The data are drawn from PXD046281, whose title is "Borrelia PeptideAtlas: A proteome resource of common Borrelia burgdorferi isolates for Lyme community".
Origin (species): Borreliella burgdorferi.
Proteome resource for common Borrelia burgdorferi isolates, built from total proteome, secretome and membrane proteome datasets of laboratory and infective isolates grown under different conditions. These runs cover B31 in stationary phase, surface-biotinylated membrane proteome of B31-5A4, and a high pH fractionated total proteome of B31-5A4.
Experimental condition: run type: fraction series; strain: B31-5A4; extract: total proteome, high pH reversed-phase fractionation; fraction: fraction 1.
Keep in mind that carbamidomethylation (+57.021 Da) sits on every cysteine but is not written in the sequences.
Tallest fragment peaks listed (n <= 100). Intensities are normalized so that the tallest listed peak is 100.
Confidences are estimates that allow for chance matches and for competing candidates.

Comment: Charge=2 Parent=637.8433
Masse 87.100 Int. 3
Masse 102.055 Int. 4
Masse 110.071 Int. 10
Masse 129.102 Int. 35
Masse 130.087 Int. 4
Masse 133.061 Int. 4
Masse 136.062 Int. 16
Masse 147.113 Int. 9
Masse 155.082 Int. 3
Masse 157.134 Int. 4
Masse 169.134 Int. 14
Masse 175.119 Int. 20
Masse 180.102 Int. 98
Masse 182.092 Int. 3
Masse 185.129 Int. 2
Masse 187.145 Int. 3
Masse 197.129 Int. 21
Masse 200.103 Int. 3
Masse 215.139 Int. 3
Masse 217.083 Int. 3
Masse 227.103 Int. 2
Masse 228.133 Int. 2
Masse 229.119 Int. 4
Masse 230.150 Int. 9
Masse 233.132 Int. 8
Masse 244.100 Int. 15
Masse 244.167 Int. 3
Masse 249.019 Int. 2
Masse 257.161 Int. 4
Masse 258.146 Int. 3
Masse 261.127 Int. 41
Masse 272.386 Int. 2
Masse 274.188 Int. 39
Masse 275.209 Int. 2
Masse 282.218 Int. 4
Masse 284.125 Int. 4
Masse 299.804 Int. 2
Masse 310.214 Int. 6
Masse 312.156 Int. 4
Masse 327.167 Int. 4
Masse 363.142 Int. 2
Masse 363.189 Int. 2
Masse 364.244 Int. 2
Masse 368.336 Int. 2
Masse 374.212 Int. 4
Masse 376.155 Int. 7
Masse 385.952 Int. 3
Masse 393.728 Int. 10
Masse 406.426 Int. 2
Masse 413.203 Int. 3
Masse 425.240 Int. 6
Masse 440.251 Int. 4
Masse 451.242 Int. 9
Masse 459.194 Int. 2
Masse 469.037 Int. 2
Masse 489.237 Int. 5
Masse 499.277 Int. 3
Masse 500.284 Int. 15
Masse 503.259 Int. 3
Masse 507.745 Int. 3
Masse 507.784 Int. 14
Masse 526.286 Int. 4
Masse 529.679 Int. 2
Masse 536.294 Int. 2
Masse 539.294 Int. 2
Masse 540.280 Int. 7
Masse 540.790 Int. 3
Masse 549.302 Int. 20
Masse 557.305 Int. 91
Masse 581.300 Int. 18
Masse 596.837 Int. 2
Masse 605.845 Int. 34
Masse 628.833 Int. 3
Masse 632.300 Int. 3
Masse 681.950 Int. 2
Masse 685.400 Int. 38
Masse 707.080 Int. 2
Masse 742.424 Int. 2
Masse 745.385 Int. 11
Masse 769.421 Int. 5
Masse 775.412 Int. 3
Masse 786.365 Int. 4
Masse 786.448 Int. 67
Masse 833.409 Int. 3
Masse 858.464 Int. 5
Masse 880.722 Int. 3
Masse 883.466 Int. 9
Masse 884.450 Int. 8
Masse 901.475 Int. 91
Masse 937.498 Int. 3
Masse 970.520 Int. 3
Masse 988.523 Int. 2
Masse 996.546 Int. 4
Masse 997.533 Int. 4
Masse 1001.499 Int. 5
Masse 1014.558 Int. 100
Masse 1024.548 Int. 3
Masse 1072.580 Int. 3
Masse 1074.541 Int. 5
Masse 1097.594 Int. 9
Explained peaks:
102.055,imm(E)
155.082,int. GP
175.119,y1+
197.129,b2-CH4SO+
217.083,int. DT
227.103,int. PE
229.119,int. ID
230.150,int. TK
233.132,a2+
257.161,y2-NH3+
261.127,b2+
274.188,y2+
284.125,int. GPE
310.214,b3-CH4SO+
374.212,b3+
376.155,int. M(ox)ID
393.728,y7++
425.240,b4-CH4SO+
451.242,y8++
489.237,b4+
500.284,y4+
507.784,y9++
526.286,b5-CH4SO+
539.294,y5-H2O+
540.280,y5-NH3+
549.302,y10-CH4SO++
557.305,y5+
581.300,y10++
605.845,precursor-CH4SO++
628.833,precursor-H2O++
685.400,y6+
769.421,y7-NH3+
786.448,y7+
883.466,y8-H2O+
884.450,y8-NH3+
901.475,y8+
937.498,b9-CH4SO+
996.546,y9-H2O+
997.533,y9-NH3+
1001.499,b9+
1014.558,y9+
1097.594,y10-CH4SO+
Leading candidate: LM(ox)IDTKGPEVR (0.99)
PTMs: oxidation on M2 | Monoisotopic mass: 1273.6700 Da | Mass error: +1.6 ppm | Bond coverage: 9 of 10 | Observed mass: 1273.672 Da | Order not shown by the fragments: P8-E9